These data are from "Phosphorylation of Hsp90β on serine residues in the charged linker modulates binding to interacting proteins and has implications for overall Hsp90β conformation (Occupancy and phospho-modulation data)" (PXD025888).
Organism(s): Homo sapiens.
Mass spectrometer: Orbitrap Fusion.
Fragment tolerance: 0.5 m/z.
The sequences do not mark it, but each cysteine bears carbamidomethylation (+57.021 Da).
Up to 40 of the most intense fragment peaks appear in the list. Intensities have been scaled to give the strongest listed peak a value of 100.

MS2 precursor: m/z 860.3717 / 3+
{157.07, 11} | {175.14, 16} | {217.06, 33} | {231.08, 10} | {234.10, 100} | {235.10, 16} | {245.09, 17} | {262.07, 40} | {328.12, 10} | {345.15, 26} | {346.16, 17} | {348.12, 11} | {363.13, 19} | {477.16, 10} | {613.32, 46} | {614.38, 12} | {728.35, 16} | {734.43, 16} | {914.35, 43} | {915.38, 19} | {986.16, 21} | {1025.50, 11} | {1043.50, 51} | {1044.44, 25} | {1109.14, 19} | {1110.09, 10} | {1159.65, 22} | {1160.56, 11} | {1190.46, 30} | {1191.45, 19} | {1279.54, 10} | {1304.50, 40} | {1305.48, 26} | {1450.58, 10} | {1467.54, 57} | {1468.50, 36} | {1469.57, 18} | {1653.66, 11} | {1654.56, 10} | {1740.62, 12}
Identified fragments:
| m/z | ion |
|---|---|
| 234.10 | a2 |
| 245.09 | b2-NH3 |
| 262.07 | b2 |
| 345.15 | b3-H2O |
| 363.13 | b3 |
| 477.16 | b4-NH3 |
| 613.32 | y4 |
| 614.38 | y4 M+1 |
| 728.35 | y5 |
| 734.43 | y11(2+) |
| 914.35 | y7 |
| 915.38 | y7 M+1 |
| 986.16 | y16(2+) |
| 1025.50 | y8-H2O |
| 1043.50 | y8 or y17(2+) |
| 1109.14 | y18(2+) |
| 1159.65 | y19(2+) |
| 1190.46 | y9 |
| 1191.45 | y9 M+1 |
| 1304.50 | y10 |
| 1305.48 | y10 M+1 |
| 1450.58 | y11-NH3 |
| 1467.54 | y11 |
| 1468.50 | y11 M+1 |
| 1653.66 | y13 |
| 1654.56 | y13 M+1 |
| 1740.62 | y14 |
Rank 1: NFTMDTESSVYNFEGEDYR[Label:13C(6)15N(4)]EK[Label:13C(6)15N(2)]
How sure: confident, 99%
Theoretical neutral mass: 2578.0925 Da; Precursor error: +0.3 ppm; Matched intensity: 79%; From protein: SWI/SNF-related matrix-associated actin-dependent regulator of chromatin subfamily A member 5 (SMARCA5, O60264); Residues the ladder does not order: N1-F2, M4-D5, T6-E7, S9-V10, F13-E14, G15-E16, Y18-K21